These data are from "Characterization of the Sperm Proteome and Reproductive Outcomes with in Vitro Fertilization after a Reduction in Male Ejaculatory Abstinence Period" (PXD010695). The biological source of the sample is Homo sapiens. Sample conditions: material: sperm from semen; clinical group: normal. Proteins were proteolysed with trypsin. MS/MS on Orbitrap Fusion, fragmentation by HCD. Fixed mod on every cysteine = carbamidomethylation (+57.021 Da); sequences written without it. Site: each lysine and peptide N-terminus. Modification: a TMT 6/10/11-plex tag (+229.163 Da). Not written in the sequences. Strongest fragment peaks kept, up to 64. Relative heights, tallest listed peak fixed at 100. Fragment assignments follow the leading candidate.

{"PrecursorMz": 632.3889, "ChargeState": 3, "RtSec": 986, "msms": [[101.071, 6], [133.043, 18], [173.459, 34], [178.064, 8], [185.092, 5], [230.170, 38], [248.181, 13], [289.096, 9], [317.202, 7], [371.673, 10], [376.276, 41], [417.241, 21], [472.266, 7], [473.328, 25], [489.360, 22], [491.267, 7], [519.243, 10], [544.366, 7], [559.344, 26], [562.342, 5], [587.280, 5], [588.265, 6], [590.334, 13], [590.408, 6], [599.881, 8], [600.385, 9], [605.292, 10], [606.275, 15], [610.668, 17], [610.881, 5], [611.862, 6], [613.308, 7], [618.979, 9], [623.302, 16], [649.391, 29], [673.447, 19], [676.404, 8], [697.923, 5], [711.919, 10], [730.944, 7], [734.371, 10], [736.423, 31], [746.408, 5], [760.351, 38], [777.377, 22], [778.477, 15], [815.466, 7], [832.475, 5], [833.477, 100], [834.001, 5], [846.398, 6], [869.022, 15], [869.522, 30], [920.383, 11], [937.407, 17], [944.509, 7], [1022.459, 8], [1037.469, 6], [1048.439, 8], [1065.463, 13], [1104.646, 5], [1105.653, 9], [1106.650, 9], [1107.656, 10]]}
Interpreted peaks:
  376.276 y1+
  230.170 intact tag
  559.344 b7++
  473.328 y2+
  778.477 y5+
  711.919 b10++
  676.404 b9++
  544.366 y3+
  317.202 b1+
Proposed peptide: SAGAMLKPHAPK 90%
Modifications: only the fixed ones
Error: +0.9 ppm
Matched intensity: 19%
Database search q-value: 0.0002
Protein's organism: Homo sapiens
Order not fixed by the main ion series: A2-K7, P8-H9